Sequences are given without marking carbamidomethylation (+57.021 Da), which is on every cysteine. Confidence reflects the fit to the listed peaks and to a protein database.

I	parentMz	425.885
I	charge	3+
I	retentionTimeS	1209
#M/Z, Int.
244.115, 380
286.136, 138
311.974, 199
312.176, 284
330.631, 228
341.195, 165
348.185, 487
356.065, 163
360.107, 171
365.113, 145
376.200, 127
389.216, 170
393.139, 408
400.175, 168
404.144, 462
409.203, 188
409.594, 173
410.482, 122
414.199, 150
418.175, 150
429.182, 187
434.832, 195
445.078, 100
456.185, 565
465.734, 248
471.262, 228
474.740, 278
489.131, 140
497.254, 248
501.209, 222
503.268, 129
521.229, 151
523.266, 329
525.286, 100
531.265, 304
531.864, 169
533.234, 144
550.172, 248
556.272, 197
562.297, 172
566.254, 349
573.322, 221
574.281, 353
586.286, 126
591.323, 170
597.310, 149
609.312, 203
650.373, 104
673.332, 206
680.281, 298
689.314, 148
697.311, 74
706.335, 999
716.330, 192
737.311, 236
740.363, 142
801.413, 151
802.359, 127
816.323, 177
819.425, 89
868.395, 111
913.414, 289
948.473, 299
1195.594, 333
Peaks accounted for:
  348.185 y3
  591.323 y5
  706.335 y6
  819.425 y7
  948.473 y8
  474.740 y8(2+)
  574.281 y5-NH3
  689.314 y6-NH3
  801.413 y7-H2O
  465.734 y8-H2O(2+)
  556.272 b10-H2O(2+)
Best match: IDVELDDKNSK
Probability correct: 0.90
Other contenders: -
Elemental formula: C53H90N14O22
Matched intensity: 24%
Bonds covered: 5 of 10
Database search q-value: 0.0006
Protein's organism: Flavobacterium johnsoniae
Observed mass: 1274.633 Da
Order not fixed by the main ion series: I1-V3, D7-K8, N9-K11

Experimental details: Source organism: Flavobacterium johnsoniae. Proteins were cut into peptides with trypsin. Instrument = timsTOF Pro.